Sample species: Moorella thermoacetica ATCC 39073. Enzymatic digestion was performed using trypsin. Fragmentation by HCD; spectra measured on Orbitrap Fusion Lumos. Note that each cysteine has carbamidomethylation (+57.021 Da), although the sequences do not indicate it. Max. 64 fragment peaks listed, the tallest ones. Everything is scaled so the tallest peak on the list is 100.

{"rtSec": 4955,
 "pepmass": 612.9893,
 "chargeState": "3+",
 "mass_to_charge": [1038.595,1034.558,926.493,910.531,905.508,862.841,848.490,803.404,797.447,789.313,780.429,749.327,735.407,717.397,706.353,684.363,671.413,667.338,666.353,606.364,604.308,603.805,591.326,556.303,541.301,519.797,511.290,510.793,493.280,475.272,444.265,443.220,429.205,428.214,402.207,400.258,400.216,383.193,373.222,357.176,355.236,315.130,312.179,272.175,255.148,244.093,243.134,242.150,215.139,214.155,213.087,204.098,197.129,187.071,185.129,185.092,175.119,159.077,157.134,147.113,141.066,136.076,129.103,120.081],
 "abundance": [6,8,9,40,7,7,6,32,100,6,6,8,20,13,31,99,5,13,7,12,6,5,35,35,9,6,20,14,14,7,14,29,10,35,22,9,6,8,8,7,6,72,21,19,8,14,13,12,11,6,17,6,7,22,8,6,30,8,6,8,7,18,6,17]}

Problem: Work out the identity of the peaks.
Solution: 591.326 is y(5), 803.404 is y(7), 706.353 is y(6), 175.119 is y(1), 402.207 is y(7)²⁺, 735.407 is b(6), 272.175 is y(2), 120.081 is F immonium, 444.265 is y(4), 493.280 is b(4), 243.134 is b(2), 717.397 is b(6)-H2O, 606.364 is b(5), 215.139 is a(2), 373.222 is y(3), 255.148 is y(2)-NH3, 1034.558 is b(9), 905.508 is b(8), 475.272 is b(4)-H2O, 848.490 is b(7)

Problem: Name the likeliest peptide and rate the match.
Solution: EIIHLEIGEPDFATPR 99%

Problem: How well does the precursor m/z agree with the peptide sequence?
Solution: m/z (calc) = 612.9879; error = +2.3 ppm.

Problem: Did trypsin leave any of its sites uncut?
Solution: None present.

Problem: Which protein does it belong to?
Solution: Aminotransferase (Moth_1955, Q2RH36), residues 34 to 49; the same sequence is also encoded elsewhere (other genes: 2).

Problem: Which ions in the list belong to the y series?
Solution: y1, y2, y3, y4, y5, y6 and y7.